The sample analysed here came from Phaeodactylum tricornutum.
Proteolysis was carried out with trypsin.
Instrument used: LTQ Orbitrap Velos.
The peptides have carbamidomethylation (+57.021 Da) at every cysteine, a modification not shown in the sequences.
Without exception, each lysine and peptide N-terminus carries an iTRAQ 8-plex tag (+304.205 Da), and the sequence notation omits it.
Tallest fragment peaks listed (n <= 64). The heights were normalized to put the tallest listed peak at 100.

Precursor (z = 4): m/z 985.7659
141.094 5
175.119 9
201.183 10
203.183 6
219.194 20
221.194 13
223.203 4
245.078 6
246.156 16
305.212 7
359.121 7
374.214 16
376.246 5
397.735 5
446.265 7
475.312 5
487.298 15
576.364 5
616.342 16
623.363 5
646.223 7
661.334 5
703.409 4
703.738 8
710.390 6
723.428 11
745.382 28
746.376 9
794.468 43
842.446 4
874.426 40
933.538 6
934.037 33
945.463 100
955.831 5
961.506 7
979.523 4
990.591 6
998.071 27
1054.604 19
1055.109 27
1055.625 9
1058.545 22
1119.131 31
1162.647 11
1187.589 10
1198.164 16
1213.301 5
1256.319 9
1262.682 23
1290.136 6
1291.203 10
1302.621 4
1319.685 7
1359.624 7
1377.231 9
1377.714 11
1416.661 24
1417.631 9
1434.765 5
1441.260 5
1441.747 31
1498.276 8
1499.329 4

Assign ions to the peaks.
y1 175.119, y2 246.156, y3 374.214, y4 487.298, y5 616.342, y6 745.382, y7 874.426, y8 945.463, y9 1058.545, y10 1187.589, y11 1302.621, y12 1359.624, y13 1416.661, b1 376.246, b2 475.312, b3 576.364, b4 723.428, b5 794.468, b7 990.591, b11 1434.765, b12^2+ 934.037, b13^2+ 998.071, b14^2+ 1054.604, b15^2+ 1119.131, b16^2+ 1162.647, b17^2+ 1198.164, b18^2+ 1262.682, b19^2+ 1291.203, b21^2+ 1377.231, b22^2+ 1441.747, b23^2+ 1498.276, int ED 245.078, int EGGD 359.121, cleaved tag 305.212, b14^2+ iso1 1055.109

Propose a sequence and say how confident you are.
AVTFAPVEDSLKQLESAEGGDEIAEEELQAR
ID confidence: high